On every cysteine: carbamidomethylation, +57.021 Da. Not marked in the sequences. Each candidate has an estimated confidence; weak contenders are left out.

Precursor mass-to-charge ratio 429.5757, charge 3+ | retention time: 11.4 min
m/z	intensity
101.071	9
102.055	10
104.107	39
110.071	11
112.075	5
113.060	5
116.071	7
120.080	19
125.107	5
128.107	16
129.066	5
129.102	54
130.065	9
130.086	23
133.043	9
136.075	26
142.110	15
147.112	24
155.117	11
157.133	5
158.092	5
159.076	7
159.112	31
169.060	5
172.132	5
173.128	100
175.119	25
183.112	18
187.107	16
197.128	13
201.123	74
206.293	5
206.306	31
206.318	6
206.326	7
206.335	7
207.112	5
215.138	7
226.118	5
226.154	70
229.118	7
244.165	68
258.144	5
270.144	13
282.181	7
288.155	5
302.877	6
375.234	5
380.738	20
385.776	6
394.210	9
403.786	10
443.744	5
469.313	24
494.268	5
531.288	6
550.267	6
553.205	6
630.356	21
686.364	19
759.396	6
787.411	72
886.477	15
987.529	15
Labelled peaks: y1 +K = 147.11 | y2 +P = 244.17 | y4 +PK = 469.31 | y6 +GC = 686.36 | y7 +T = 787.41 | y7++ = 394.21 | y8 +V = 886.48 | y8++ = 443.74 | y9 +T = 987.53 | y9++ = 494.27 | b2 +LS = 201.12 | y1-H2O = 129.10 | y1-NH3 = 130.09 | y2-H2O = 226.15 | b2-H2O = 183.11 | b3-H2O = 282.18 | a2 = 173.13 | internal TG = 159.08 | internal SV-CO = 159.11 | internal SV = 187.11 | internal VTG = 258.14 | internal SVT-H2O = 270.14 | internal SVT = 288.16 | imm. C(cam) = 133.04
Interpretation: LSVTVTGCPKPK
Certainty: very high
Monoisotopic mass: 1285.7064 Da
Matched intensity: 62%
Backbone bonds with an ion: 8 of 11
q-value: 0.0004
Neutral mass: 1285.705 Da

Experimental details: Sampled organism(s): Mus musculus. Recorded for this sample: treatment: anti-MCCA antibody pull-down. Proteolytic enzyme: trypsin. Mass spectrometer: Q Exactive. Fragmentation method: HCD.